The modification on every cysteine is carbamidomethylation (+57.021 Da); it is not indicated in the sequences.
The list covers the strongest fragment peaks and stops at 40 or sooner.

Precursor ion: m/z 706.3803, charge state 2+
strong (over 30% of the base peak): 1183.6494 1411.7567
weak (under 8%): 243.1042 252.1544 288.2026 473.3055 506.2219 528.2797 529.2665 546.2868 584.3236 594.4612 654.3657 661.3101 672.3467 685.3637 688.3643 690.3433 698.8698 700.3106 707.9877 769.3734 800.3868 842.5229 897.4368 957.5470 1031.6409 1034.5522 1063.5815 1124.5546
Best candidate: LDPVIGRDEEIR
Probability correct: 0.90
PTMs: none; Elemental formula: C60H102N18O21; Calculated monoisotopic mass: 1410.7467 Da; Error: -0.5 ppm; Explained intensity: 80%; Bonds covered: 4 of 11; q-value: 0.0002; From protein: Chaperone protein ClpB (clpB, Q57B27); Location: 178-189; Taxon: Brucella abortus; Neutral mass: 1410.746 Da; Residues the ladder does not order: L1-D2, P3-R7, I11-R12
Assigned peaks: y(2) = 288.2026, y(4) = 546.2868, y(5) = 661.3101, y(10) = 1183.6494, b(10) = 1124.5546, y(4)-H2O = 528.2797, y(6)-NH3 = 800.3868, p = 1411.7567

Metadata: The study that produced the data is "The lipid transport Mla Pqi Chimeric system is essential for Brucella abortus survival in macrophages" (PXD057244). In terms of species, the sample is from Brucella abortus. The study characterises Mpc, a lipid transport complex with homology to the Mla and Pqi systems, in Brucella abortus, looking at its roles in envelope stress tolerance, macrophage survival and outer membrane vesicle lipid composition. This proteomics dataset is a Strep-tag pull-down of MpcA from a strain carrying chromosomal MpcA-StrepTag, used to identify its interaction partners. The sample: material: cell lysate; extract: Strep-tag affinity pull-down of MpcA (MagStrep XT beads). Protein digestion was performed with trypsin. Source instrument: timsTOF Pro.